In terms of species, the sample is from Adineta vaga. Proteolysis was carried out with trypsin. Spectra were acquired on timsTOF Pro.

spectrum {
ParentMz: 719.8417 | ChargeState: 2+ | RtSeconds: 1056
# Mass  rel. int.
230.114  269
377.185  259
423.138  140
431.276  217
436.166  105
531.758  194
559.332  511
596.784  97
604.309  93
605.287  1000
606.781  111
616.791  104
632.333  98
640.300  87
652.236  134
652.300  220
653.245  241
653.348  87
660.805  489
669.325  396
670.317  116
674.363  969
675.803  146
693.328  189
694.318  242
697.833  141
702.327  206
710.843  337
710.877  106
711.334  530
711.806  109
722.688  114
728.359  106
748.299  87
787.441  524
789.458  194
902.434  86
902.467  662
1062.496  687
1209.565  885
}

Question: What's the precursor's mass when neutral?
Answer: The value is 1437.669 Da, the product of (m/z − 1.00728) and 2.

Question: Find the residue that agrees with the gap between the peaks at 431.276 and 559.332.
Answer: Here the gap is 128.056, a match for glutamine (Q) with its residue mass of 128.059.

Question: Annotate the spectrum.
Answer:
  605.287 y9++
  674.363 y5+
  1209.565 y9+
  1062.496 y8+
  902.467 y7+
  711.334 precursor-NH3++
  787.441 y6+
  559.332 y4+
  660.805 y10-NH3++
  669.325 y10++
  710.843 precursor-H2O++
  230.114 b2+
  377.185 b3+
  431.276 y3+
  531.758 y8++
  652.236 b5+
  436.166 int(QFC[Carbamidomethyl])
  596.784 y9-NH3++
  748.299 b6-NH3+

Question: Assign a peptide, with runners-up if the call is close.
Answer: TQFC[Carbamidomethyl]DIDQQKR (confidence 0.99)